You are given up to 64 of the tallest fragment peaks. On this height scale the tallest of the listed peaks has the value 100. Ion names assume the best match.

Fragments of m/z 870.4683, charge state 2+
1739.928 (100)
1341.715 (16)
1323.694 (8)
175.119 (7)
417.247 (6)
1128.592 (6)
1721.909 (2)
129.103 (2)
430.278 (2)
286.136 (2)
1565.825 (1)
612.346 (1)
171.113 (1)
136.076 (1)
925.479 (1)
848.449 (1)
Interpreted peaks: 175.119 [y1 +R], 417.247 [y3 +IE], 1128.592 [y10], 1341.715 [y12 +GR], 171.113 [b2 +AV], 612.346 [b6], 1323.694 [b13], 1565.825 [b15 +IE], 1739.928 [prec]
ID: AVLDGRPTEVVADIER 90%
Molecular formula: C74H126N22O26
Calculated monoisotopic mass: 1738.9214 Da
Mass error: +0.4 ppm
Cleavages seen: 5 of 15
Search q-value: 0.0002
Protein's organism: Streptomyces rimosus
Neutral mass: 1738.922 Da
Order not shown by the fragments: A1-V2, L3-D4, G5-R6, P7-D13, I14-E15

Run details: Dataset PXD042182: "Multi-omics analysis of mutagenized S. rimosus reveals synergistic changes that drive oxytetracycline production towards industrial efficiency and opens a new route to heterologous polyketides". Sample species: Streptomyces rimosus subsp. rimosus. Sample details: material: cells. The protein sample was treated with trypsin for digestion. Note that the instrument was Q Exactive HF. Note that fragments of known charge are reported as if singly charged.